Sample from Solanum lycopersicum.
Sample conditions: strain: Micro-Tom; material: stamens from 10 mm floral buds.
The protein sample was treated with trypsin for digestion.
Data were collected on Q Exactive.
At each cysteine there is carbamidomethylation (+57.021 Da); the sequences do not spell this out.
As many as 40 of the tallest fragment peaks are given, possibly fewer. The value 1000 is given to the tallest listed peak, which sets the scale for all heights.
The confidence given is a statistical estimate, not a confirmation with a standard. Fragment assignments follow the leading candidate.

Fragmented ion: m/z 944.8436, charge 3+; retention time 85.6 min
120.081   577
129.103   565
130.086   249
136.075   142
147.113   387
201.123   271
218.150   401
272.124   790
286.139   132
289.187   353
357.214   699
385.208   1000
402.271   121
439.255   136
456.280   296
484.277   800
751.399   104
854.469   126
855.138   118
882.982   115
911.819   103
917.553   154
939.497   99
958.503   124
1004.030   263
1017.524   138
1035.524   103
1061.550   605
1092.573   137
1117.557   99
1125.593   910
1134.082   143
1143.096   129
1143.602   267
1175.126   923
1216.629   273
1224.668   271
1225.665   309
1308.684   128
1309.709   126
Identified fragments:
147.11: y1+
218.15: y2+
289.19: y3+
402.27: y4+
917.55: y9+
1004.03: y18++
1061.55: y19++
1125.59: y20++
1175.13: y21++
1224.67: y22++
854.47: y23+++
911.82: y25+++
272.12: b3+
385.21: b4+
484.28: b5+
1216.63: b11+
958.50: b17++
1035.52: b19++
130.09: y1-NH3+
201.12: y2-NH3+
1134.08: b21-NH3++
129.10: a2+
357.21: a4+
456.28: a5+
286.14: internal-GDL
120.08: imm. F
ID: VGDLVVKDQDFIEATREPGITFLAAK
Posterior probability: 0.99
Could also be: nothing close
Mods: none | Molecular formula: C128H206N32O40 | Calculated mass: 2831.5069 Da | Matched intensity: 84% | Backbone bonds with an ion: 14 of 25 | Observed mass: 2831.509 Da | Residues the ladder does not order: G2-D3, Q9-F11, I12-E17, P18-G19, I20-F22